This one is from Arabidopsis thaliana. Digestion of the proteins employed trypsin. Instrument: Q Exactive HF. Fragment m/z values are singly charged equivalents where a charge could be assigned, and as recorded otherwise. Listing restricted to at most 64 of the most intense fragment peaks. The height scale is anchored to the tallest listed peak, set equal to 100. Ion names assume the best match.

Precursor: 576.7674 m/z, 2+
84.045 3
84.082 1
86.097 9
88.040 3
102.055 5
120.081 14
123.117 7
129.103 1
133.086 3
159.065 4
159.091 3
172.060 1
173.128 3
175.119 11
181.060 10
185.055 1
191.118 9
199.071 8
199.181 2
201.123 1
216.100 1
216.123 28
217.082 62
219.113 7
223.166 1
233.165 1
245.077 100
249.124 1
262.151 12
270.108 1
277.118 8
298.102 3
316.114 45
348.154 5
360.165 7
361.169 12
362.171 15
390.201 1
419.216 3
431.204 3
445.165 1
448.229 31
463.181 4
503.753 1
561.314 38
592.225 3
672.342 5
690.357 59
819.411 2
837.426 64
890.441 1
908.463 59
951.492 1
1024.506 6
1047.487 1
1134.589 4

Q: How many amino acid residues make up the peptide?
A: Residue count: 9.

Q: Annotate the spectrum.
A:
175.12,y1+ +R
262.15,y2+ +S
448.23,y3+ +W
561.31,y4+ +I
690.36,y5+ +E
837.43,y6+ +F
419.22,y6++
908.46,y7+ +A
245.08,b2+ +DE
316.11,b3+ +A
463.18,b4+ +F
592.23,b5+ +E
431.20,y3-NH3+
672.34,y5-H2O+
819.41,y6-H2O+
298.10,b3-H2O+
88.04,a1+
217.08,a2+
191.12,internal-AF-CO
219.11,internal-AF
249.12,internal-FE-CO
277.12,internal-FE
348.15,internal-EAF
390.20,internal-FEI
84.05,E-H2O immonium
86.10,L/I immonium
102.06,E immonium
120.08,F immonium
159.09,W immonium

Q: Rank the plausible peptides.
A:
#1 DEAFEIWSR (confident)

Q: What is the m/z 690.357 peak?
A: m/z 690.357, ion y5+, the last 5 residues (EIWSR), charge 1+.

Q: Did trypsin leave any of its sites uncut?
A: Missed sites: 0.

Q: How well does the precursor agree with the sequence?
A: The computed m/z is 576.7696; the error is therefore -3.9 ppm.